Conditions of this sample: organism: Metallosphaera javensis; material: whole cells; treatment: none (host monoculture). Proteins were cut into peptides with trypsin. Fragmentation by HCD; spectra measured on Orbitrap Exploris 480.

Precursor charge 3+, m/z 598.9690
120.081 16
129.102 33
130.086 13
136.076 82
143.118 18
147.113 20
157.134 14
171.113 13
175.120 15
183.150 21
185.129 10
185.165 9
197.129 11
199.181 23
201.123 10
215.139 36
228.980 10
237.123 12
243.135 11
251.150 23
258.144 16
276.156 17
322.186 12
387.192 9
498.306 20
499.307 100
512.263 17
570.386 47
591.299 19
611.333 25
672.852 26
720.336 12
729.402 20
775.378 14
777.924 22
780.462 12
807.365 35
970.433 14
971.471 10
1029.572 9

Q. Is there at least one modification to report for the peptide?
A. No modifications to list.

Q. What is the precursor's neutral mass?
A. 1793.885 Da [(m/z − 1.00728) × 3].

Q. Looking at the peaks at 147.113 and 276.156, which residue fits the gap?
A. The residue matching the gap of 129.043 is glutamate (E), residue mass 129.043.

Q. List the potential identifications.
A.
1. LHNFVLTYSESVEEK, 99%

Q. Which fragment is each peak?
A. {"120.081": "imm. F", "129.102": "y1-H2O", "130.086": "y1-NH3", "136.076": "imm. Y", "147.113": "y1", "251.150": "b2", "258.144": "y2-H2O", "276.156": "y2", "387.192": "y3-H2O", "512.263": "b4", "591.299": "y5", "611.333": "b5", "720.336": "y6", "970.433": "y8"}

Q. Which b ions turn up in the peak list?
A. b2, b4 and b5.

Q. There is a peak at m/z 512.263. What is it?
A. Peak at m/z 512.263, assigned b4: the first 4 residues (LHNF), charge 1+.

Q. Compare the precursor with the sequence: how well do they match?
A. By calculation the m/z is 598.9685, which means an error of +0.9 ppm.